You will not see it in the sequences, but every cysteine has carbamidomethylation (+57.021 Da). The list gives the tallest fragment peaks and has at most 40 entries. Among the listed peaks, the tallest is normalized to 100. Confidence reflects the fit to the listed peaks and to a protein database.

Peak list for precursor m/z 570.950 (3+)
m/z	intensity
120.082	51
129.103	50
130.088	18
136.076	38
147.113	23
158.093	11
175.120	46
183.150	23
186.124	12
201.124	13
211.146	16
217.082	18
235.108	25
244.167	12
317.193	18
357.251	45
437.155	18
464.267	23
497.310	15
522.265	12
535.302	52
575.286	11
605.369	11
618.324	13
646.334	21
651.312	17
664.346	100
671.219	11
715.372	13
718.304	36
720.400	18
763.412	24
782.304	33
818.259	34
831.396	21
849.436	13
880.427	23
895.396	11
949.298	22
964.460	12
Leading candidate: AKM[Oxidation]EVATDEDFTPIK
Reliability: confident
Formula: C74H119N17O27S
Intensity explained: 28%
Bonds covered: 8 of 14
Measured neutral mass: 1709.828 Da
Peaks accounted for: 147.113 [y1], 357.251 [y3], 605.369 [y5], 720.400 [y6], 849.436 [y7], 964.460 [y8], 575.286 [b5], 646.334 [b6], 129.103 [y1-H2O], 130.088 [y1-NH3], 120.082 [immonium F]

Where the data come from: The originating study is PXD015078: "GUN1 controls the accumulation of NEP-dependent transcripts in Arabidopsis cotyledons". Sample origin: Arabidopsis thaliana. Recorded for this sample: strain: Col-0; genotype: wild type; material: seedlings (cotyledons); treatment: none (no lincomycin); time: 6 days after sowing; extract: soluble protein fraction. Protease: trypsin. Instrument for these spectra: Q Exactive.